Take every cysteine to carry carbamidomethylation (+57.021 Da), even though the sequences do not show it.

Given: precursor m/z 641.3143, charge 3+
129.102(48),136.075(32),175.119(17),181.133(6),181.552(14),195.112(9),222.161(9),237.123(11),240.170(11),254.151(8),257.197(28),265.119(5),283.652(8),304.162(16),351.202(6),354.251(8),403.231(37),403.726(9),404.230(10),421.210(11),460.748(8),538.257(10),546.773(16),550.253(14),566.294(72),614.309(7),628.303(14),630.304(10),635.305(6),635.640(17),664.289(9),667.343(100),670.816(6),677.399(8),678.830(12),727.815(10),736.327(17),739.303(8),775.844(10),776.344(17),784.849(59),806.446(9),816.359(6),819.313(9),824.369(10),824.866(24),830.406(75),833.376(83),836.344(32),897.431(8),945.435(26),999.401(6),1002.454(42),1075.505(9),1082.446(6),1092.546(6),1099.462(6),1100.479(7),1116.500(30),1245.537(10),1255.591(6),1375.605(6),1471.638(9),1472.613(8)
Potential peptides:
  KKPPPEENGDYTYVER: near certain, 99%
Elemental formula: C85H128N22O29 | Precursor mass error: -0.4 ppm | Explained intensity: 85% | Bond coverage: 14 of 15 | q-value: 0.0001 | From protein: Alpha-ketoglutarate-dependent dioxygenase alkB homolog 3 (ALKBH3, Q96Q83) | Residues: 219-234 | Observed mass: 1920.921 Da
Assigned peaks: 129.102: b2++, 136.075: imm. Y, 175.119: y1, 195.112: int PP, 237.123: int YT-CO, 240.170: b2-NH3, 257.197: b2, 265.119: int YT, 283.652: y4++, 304.162: y2, 354.251: b3, 403.231: y3, 403.726: b7++, 421.210: int PPPE, 460.748: b8++, 538.257: b10-NH3++, 546.773: b10++, 550.253: int PPPEE, 566.294: y4, 628.303: b11++, 635.305: p-H2O+++, 635.640: p-NH3+++, 667.343: y5, 677.399: b6, 678.830: b12++, 727.815: y12-NH3++, 736.327: y12++, 775.844: y13-H2O++, 776.344: y13-NH3++, 784.849: y13++, 806.446: b7, 824.369: y14-H2O++, 824.866: y14-NH3++, 830.406: y6, 833.376: y14++, 897.431: y15++, 945.435: y7, 1002.454: y8, 1075.505: b10-NH3, 1092.546: b10, 1099.462: y9-NH3, 1116.500: y9, 1245.537: y10, 1255.591: b11, 1471.638: y12

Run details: Organism of origin: Homo sapiens. Conditions of this sample: strain: HAP1; material: cells; genotype: ADO knockout, transfected with JUNB-FLAG plasmid; health: chronic myelogenous leukemia derived cell line; treatment: non-targeting control siRNA; dose: 25 nM siRNA; medium: IMDM; extract: JUNB-FLAG immunoprecipitation (Flag-Trap), Arg-C digest. How were the spectra acquired? On Orbitrap Eclipse, using HCD.